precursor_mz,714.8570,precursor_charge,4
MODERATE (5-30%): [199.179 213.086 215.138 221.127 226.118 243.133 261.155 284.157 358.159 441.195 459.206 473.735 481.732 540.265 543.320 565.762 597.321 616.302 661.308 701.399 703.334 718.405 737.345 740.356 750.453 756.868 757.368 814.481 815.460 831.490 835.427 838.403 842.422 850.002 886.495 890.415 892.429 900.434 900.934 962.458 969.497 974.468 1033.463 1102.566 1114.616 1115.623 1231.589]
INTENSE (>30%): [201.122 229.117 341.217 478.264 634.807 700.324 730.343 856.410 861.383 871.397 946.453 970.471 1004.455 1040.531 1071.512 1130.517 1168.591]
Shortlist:
1) FRGHLDNISNNMLIGAVNSENDAINK: 90%
PTMs: none; Molecular formula: C120H194N38O41S; Theoretical neutral mass: 2855.3984 Da; Explained intensity: 21%; Protein's organism: Sparus aurata; Precursor neutral mass: 2855.399 Da
Fragment assignments:
y2 261.155
y12^2 616.302
b11^2 634.807
b12^2 700.324
b13^2 756.868
b13^2+i 757.368
y8 890.415
y17-17^2 900.434
y17-17^2+i 900.934
y9 1004.455
b9 1040.531
y12 1231.589

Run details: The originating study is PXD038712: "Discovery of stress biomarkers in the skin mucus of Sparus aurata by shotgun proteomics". Biological source: Sparus aurata. Sample details: material: skin mucus; treatment: hypoxia. The proteins underwent trypsin digestion. Data were collected on Q Exactive.